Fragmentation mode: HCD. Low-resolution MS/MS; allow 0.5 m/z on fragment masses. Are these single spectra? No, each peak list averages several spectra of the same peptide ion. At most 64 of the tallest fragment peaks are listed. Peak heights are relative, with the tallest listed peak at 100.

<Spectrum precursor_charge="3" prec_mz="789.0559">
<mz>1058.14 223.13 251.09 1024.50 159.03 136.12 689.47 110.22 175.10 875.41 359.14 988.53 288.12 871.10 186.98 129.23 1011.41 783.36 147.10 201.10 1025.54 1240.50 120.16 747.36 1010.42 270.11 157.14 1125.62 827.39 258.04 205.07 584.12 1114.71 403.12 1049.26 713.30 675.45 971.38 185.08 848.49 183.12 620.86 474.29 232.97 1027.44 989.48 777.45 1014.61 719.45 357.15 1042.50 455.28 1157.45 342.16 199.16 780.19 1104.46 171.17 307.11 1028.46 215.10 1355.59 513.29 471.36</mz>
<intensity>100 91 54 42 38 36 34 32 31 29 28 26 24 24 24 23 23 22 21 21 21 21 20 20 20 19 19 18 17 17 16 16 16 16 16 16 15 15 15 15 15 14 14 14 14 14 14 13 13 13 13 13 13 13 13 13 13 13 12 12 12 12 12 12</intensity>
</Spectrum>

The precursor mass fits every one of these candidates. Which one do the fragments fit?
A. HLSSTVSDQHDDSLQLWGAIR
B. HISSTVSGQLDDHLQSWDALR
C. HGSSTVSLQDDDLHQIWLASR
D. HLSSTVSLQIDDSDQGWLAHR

Candidate B. Counting the matched b and y ions gives 11 for A, 21 for B, 6 for C and 11 for D.

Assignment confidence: confident, 99%
Peak assignments:
  157.14 y1-H2O
  159.03 imm(W)
  175.10 y1
  223.13 a2
  232.97 b2-H2O
  251.09 b2
  270.11 y2-H2O
  288.12 y2
  342.16 y3-NH3
  357.15 b7++
  359.14 y3
  474.29 y4
  620.86 y10++ or b12++
  689.47 b13++
  747.36 y6
  827.39 y14++
  871.10 y15++
  875.41 y7
  971.38 y17++ or y8-NH3
  988.53 y8
  989.48 y8 M+1
  1010.42 b10
  1014.61 y18++
  1058.14 y19++
  1114.71 y20++
  1125.62 y9 or b11
  1240.50 y10 or b12
  1355.59 y11